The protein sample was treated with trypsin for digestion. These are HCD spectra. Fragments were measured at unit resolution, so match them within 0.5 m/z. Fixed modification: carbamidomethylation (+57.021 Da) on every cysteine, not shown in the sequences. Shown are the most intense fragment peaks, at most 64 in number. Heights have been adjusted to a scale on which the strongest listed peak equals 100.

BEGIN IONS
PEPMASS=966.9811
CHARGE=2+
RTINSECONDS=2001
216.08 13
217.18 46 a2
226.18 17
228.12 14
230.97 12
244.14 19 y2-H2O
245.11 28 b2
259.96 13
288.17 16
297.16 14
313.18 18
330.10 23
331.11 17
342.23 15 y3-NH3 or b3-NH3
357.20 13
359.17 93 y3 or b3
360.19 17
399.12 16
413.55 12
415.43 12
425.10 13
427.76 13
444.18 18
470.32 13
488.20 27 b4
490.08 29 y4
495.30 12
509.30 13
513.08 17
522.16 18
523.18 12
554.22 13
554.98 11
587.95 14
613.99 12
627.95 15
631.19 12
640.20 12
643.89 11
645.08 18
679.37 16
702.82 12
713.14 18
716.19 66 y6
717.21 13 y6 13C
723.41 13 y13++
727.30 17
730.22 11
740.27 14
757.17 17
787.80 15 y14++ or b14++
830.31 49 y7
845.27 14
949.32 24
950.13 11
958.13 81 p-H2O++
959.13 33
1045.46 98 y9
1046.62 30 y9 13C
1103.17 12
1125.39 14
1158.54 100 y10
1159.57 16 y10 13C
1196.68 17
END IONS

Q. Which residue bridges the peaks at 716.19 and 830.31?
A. The distance between the peaks is 114.12, which fits the residue mass of asparagine (N), 114.04.

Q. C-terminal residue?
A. R, that is, arginine.

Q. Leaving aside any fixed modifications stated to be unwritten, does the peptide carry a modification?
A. No, none to report.

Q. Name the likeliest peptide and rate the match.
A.
* MINESTVLSKNPEMPSR	very high

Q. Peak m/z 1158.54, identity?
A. The peak at m/z 1158.54 is the ion y10, which here means the last 10 residues (LSKNPEMPSR), charge 1+.

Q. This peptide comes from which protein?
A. Uncharacterized protein YxbA (yxbA, P46325), residues 1 to 17.

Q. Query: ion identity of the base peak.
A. m/z 1158.54 is identified as y10, representing the last 10 residues (LSKNPEMPSR), charge 1+.

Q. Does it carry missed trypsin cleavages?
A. 1, C-terminal to K10.